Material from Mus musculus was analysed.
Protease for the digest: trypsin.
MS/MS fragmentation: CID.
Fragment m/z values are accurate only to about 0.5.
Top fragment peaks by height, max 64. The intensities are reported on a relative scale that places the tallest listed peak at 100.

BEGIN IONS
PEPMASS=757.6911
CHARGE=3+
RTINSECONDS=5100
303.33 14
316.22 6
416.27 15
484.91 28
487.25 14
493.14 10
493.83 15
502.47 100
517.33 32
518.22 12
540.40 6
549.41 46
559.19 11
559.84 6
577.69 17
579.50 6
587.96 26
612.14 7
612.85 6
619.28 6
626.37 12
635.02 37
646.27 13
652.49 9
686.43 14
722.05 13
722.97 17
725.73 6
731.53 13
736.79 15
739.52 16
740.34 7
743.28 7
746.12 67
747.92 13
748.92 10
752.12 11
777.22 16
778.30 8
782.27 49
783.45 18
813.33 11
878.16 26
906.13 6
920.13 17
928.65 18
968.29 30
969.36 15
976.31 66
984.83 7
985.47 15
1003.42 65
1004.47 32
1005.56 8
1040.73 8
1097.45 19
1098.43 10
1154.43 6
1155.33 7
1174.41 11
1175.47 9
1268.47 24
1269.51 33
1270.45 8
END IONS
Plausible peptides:
  [TMT6plex]-NSSTYWEGNPEMETLQR [99%]
Formula: C94[13C]4H148N25[15N]O34S | Error: +1.7 ppm | Cleavages seen: 11 of 16 | Neutral mass: 2270.051 Da | Stretches of unproven order: N1-T4, P10-E11, Q16-R17
Peak identities:
- a1, 316.22
- y3, 416.27
- y8^2+, 502.47
- y4, 517.33
- b7^2+, 549.41
- y9^2+, 559.19
- b8^2+, 577.69
- y10^2+, 587.96
- b4, 619.28
- b9^2+, 635.02
- y5, 646.27
- y11^2+, 652.49
- b11^2+, 747.92
- y6, 777.22
- y6 M+1, 778.30
- b5, 782.27
- b5 M+1, 783.45
- b12^2+, 813.33
- b14^2+, 928.65
- b6, 968.29
- b6 M+1, 969.36
- b15^2+, 984.83
- y8, 1003.42
- y8 M+1, 1004.47
- b7, 1097.45
- b7 M+1, 1098.43
- b8, 1154.43
- y10, 1174.41
- y10 M+1, 1175.47
- b9, 1268.47